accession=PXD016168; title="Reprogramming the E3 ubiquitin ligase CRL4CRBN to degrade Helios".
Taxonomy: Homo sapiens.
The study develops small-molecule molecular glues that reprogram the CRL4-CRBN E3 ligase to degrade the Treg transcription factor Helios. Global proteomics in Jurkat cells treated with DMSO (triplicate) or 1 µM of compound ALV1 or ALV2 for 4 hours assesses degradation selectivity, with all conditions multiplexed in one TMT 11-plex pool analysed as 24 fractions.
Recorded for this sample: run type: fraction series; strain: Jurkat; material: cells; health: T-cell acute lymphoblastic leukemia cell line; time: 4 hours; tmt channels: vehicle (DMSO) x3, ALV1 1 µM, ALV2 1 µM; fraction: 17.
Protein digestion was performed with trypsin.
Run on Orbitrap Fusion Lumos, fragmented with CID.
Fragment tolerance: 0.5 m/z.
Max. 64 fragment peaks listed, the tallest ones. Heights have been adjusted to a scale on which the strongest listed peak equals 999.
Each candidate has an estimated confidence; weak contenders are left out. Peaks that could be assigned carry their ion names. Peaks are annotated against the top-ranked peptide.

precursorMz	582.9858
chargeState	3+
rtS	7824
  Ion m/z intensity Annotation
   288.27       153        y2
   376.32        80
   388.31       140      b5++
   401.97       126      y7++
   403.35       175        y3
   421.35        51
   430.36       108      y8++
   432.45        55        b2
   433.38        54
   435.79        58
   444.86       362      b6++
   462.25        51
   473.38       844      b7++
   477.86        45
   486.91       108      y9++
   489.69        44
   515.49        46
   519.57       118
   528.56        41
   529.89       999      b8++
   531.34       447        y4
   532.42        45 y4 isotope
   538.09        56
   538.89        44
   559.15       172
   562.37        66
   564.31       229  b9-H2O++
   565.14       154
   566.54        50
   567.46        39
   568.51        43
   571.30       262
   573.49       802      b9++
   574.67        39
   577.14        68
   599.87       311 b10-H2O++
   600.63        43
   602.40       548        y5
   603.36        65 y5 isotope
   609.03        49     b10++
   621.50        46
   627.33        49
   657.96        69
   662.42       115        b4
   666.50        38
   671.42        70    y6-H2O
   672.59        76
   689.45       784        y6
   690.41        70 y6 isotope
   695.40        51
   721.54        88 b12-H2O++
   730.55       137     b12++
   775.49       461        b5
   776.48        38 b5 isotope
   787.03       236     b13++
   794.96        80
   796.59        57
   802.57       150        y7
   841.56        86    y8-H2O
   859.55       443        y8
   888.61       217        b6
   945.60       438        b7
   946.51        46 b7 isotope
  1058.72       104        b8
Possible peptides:
- (+229.16)-SDTELLGLSAQDLR [99%]
Elemental formula: C71[13C]4H128N19[15N]O27 | Error: -0.4 ppm | Backbone bonds with an ion: 11 of 13 | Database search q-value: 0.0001 | Protein: Lysine-specific demethylase 5C (KDM5C, P41229) | Protein positions: 1128-1141 | Residues whose order the peaks leave open: S1-D2, T3-E4